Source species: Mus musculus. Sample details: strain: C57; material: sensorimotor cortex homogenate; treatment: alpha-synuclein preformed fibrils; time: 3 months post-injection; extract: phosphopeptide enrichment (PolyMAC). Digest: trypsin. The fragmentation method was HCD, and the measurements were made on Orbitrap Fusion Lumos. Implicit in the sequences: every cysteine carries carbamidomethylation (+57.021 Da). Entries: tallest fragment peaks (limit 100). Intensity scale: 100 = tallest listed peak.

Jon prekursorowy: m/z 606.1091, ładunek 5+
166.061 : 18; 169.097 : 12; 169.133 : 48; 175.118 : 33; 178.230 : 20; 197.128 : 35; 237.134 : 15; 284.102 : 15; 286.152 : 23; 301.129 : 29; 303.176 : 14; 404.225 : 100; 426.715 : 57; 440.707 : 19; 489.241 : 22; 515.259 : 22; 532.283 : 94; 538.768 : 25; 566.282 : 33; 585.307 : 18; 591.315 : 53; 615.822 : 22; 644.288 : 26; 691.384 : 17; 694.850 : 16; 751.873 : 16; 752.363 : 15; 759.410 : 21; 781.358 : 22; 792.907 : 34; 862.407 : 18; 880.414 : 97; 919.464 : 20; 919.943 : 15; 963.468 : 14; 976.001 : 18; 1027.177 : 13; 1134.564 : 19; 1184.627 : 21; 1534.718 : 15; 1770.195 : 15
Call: VHKEDDGVPVICQVEHPAVTGNLQTQR [90%]
Mods: only the fixed ones
Formula: C128H208N40O43S
Mass error: +1.7 ppm
Protein: Cell adhesion molecule 1 (Cadm1, Q8R5M8)
Position in protein: 212-238
Precursor neutral mass: 3025.509 Da
Order not fixed by the main ion series: V1-H2, K3-G7, C12-H16, P17-G21, N22-L23
Peak labels: 404.225 (y3), 880.414 (b8), 532.283 (y4), 169.133 (int(VP-28)), 197.128 (int(VP)), 175.118 (y1), 538.768 (b10^2+), 286.152 (y2-17), 781.358 (b7), 515.259 (y4-17), 489.241 (b9^2+), 1184.627 (y11), 759.410 (y6), 919.464 (y16^2+), 440.707 (b8^2+), 1134.564 (b21^2+), 862.407 (b8-18), 976.001 (y17^2+), 237.134 (b2), 303.176 (y2), 169.097 (int(PA))